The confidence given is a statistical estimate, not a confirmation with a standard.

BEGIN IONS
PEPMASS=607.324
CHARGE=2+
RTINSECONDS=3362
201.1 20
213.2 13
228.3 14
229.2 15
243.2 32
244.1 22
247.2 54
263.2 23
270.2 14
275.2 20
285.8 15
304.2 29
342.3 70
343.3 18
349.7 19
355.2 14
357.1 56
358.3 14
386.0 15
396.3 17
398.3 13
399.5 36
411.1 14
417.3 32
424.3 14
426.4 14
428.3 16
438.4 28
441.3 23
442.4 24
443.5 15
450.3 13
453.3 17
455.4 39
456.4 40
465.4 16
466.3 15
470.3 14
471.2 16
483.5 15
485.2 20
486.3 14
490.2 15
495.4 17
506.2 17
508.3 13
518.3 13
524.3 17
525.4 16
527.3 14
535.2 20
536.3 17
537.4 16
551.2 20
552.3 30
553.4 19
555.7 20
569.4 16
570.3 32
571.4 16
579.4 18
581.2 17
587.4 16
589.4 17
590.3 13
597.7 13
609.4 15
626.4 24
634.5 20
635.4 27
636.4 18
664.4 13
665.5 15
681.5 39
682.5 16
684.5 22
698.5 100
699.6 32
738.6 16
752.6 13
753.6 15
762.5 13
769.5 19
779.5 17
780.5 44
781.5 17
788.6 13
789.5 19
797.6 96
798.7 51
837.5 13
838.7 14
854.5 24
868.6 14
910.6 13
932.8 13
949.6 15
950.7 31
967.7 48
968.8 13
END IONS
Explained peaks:
y2 +ID	247.2
y3 +G	304.2
y4 +I	417.3
b2 +LD	229.2
b3 +Q	357.1
b4 +V	456.4
b5 +N	570.3
b6 +Q	698.5
b7 +V	797.6
b8 +I	910.6
b9 +G	967.7
b4-H2O	438.4
b5-H2O	552.3
b7-H2O	779.5
b9-H2O	949.6
a2	201.1
a4	428.3
b5 13C	571.4
b6 13C	699.6
b7 13C	798.7
b9 13C	968.8
First choice: LDQVNQVIGID (confidence 99%)
Chemical formula: C52H88N14O19; Calculated mass: 1212.6350 Da; Explained intensity: 34%; Backbone bonds with an ion: 8 of 10; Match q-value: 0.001; Precursor neutral mass: 1212.633 Da; Residues whose order the peaks leave open: L1-D2, I10-D11

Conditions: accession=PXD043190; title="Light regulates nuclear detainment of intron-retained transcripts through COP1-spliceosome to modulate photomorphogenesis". Origin (species): Arabidopsis thaliana. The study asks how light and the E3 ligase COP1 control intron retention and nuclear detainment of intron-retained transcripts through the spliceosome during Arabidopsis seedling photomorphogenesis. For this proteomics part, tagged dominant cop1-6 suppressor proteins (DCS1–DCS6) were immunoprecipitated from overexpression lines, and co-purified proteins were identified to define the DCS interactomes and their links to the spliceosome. Conditions of this sample: genotype: DCS4 overexpression (Flag tag); treatment: immunoprecipitation bait DCS4 (Flag tag). Cleavage enzyme: trypsin. MS2 spectra: HCD, acquired on Orbitrap Fusion. Low-resolution MS/MS; allow 0.5 m/z on fragment masses.